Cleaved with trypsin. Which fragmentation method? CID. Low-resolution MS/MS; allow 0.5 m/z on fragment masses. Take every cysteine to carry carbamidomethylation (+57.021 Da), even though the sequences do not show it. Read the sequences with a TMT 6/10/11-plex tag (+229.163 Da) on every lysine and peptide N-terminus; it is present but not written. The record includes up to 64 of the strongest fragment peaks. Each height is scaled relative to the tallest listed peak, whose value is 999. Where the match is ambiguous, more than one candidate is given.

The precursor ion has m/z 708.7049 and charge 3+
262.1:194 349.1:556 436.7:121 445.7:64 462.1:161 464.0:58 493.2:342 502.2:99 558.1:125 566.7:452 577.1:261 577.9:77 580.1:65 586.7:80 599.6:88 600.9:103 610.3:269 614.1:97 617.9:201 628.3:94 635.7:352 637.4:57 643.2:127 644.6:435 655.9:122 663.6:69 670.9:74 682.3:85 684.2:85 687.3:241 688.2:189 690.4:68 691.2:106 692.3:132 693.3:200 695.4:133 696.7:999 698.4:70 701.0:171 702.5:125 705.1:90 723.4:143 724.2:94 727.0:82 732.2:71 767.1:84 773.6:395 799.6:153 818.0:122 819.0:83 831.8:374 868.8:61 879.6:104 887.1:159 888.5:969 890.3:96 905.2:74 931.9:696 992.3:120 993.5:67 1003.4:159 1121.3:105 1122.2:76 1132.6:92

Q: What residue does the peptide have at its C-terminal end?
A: Arginine, written R.

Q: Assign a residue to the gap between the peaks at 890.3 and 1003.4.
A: The peaks are 113.1 apart, matching leucine or isoleucine (L/I) with residue mass 113.1.

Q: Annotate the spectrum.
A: 262.1 = y2, 349.1 = y3, 462.1 = y4, 577.1 = y5, 705.1 = y6, 992.3 = y9, 617.9 = y11++, 696.7 = y13++, 732.2 = b5, 890.3 = b7, 445.7 = b7++, 1003.4 = b8, 1132.6 = b9, 566.7 = b9++, 610.3 = b10++, 831.8 = b14++, 888.5 = b15++, 931.9 = b16++, 644.6 = b11-H2O++, 879.6 = b15-H2O++, 577.9 = y5 isotope, 993.5 = y9 isotope

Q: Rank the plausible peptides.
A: LSSSQGTIESSLQDISSR
Est. probability: 0.99

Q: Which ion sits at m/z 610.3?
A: mz=610.3; ion=b10++; description=the first 10 residues (LSSSQGTIES), charge 2+

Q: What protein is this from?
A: Serine/threonine-protein kinase TBK1 (Tbk1, Q9WUN2), residues 508 to 525.

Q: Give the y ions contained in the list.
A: y2, y3, y4, y5, y6, y9, y11 and y13.